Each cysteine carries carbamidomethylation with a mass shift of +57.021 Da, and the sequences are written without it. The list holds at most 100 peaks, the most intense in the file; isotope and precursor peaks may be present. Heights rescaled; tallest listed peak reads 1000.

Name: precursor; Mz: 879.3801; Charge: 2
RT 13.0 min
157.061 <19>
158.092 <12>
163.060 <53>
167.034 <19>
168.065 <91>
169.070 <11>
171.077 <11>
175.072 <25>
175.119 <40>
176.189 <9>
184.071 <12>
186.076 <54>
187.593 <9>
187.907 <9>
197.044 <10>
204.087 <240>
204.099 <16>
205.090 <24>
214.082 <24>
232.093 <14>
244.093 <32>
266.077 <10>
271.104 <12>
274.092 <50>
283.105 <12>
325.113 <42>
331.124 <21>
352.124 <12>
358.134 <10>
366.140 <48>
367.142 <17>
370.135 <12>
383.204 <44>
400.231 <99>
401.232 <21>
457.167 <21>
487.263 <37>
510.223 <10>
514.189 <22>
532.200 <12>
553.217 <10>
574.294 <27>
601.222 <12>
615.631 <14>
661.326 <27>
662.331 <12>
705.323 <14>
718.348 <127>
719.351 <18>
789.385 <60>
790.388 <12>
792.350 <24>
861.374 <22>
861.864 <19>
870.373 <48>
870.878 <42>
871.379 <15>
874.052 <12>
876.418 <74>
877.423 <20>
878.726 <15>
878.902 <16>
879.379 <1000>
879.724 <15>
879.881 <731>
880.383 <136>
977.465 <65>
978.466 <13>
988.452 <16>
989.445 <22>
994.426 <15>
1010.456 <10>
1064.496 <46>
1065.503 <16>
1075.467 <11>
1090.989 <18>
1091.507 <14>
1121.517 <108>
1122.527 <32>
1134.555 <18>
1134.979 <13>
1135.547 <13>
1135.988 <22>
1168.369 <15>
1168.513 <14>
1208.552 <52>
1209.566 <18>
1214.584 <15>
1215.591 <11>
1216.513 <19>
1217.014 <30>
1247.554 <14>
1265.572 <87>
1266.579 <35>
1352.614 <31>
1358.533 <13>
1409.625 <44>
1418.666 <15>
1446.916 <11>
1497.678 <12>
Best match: SSSSGSGSGSTSAGSSSPGAR
ID confidence: 0.99
Competing matches: nothing close
Modifications: none; Error: -0.2 ppm; Share of listed intensity explained: 72%; Peptide ends: one end was not made by the enzyme
Peak annotations: [(175.119, "y1"), (400.231, "y4"), (487.263, "y5"), (574.294, "y6"), (661.326, "y7"), (718.348, "y8"), (789.385, "y9"), (876.418, "y10"), (977.465, "y11"), (1064.496, "y12"), (1121.517, "y13"), (1208.552, "y14"), (1265.572, "y15"), (1352.614, "y16"), (1409.625, "y17"), (705.323, "y17++"), (792.350, "y19++"), (175.072, "b2"), (1358.533, "b17"), (158.092, "y1-NH3"), (383.204, "y4-NH3"), (1247.554, "y15-H2O"), (157.061, "b2-H2O"), (244.093, "b3-H2O"), (331.124, "b4-H2O"), (532.200, "b7-H2O"), (870.373, "parent-H2O++"), (879.379, "parent++"), (214.082, "internal-SSG-H2O"), (232.093, "internal-SSG"), (401.232, "y4 iso1"), (662.331, "y7 iso1"), (719.351, "y8 iso1"), (790.388, "y9 iso1"), (870.878, "parent-H2O++ iso1"), (871.379, "parent-H2O++ iso2"), (877.423, "y10 iso1"), (879.881, "parent++ iso1"), (880.383, "parent++ iso2"), (978.466, "y11 iso1"), (1065.503, "y12 iso1"), (1122.527, "y13 iso1"), (1266.579, "y15 iso1")]

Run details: Proteins were digested with trypsin. Which fragmentation method? HCD.